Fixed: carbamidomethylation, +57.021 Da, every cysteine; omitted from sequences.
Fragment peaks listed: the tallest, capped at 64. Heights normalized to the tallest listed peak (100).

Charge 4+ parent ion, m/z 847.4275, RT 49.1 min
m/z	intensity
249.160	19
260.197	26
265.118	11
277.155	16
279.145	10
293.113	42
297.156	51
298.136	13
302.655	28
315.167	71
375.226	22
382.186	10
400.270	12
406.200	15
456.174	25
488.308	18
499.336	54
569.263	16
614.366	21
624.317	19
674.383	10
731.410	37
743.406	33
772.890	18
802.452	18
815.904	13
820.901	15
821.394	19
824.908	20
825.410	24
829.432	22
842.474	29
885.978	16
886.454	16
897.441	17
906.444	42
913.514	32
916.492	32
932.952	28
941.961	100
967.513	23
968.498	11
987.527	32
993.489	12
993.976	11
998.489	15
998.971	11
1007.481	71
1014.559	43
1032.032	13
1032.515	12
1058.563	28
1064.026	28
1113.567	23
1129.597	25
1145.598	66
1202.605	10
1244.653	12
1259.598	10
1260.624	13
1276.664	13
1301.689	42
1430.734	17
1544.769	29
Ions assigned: y2 +LK (260.197); y3 +D (375.226); y4 +I (488.308); y5 +W (674.383); y6 +G (731.410); y7 +A (802.452); y8 +N (916.492); y9 +A (987.527); y10 +A (1058.563); y11 +A (1129.597); b5 (624.317); b11 (1276.664); b15^2+ (824.908); b16^2+ +Y (906.444); b17^2+ +A (941.961); b18^2+ +M (1007.481); b19^2+ +L (1064.026); b15-H2O^2+ (815.904); b16-H2O^2+ (897.441); b17-H2O^2+ (932.952); b18-H2O^2+ (998.489); PFH internal (382.186); b15^2+ M+1 (825.410)
Interpretation: ELPFHPIAAYHVSGEYAMLMAAANAGWIDLK
Confidence: 99%
Mods: none
Elemental formula: C157H232N38O42S2
Monoisotopic mass: 3385.6628 Da
Intensity explained: 40%
Cleavages seen: 17 of 30
From protein: Delta-aminolevulinic acid dehydratase (EmuJ_000471300, A0A068XYG4)
Position in protein: 298-328
Taxon: Echinococcus multilocularis
Precursor neutral mass: 3385.681 Da

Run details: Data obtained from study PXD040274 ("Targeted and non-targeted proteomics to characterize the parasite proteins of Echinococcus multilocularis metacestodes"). The sample derives from Echinococcus multilocularis. Sample details: material: metacestode vesicle tissue; method: nanoLC C18, Q Exactive, data-dependent label-free. Proteolytic enzyme: trypsin. Spectra were acquired by HCD fragmentation.